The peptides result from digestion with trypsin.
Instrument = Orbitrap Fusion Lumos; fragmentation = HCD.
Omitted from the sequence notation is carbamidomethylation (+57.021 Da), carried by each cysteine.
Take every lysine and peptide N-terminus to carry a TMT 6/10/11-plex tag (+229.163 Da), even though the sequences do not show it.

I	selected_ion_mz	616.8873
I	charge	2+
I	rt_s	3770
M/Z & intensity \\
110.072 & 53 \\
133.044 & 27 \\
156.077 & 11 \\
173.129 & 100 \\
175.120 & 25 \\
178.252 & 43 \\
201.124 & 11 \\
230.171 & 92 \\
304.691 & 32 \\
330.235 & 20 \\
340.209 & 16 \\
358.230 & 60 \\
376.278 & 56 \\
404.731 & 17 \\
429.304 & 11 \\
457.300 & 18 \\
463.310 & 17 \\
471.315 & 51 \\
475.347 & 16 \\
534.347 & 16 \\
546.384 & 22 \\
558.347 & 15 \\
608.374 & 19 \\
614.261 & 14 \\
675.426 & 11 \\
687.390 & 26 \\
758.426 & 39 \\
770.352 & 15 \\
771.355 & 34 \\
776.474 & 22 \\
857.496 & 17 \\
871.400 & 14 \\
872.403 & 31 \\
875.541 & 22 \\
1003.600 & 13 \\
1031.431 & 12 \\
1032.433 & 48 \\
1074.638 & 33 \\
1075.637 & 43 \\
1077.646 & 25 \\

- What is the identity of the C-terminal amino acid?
  Lysine, i.e. K.

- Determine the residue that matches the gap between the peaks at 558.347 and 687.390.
  They sit 129.043 apart, and that matches glutamate (E) (residue mass 129.043).

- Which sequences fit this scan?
  1. QVTEAVK	very high

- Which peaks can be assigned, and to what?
  376.278 y1+, 475.347 y2+, 546.384 y3+, 675.426 y4+, 776.474 y5+, 875.541 y6+, 358.230 b1+, 457.300 b2+, 558.347 b3+, 687.390 b4+, 758.426 b5+, 857.496 b6+, 330.235 a1+, 429.304 a2+, 608.374 precursor-NH3++, 230.171 cleaved tag

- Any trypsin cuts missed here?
  No missed cleavages.

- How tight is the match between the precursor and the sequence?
  Since the calculated m/z is 616.8844, the error works out to +4.8 ppm.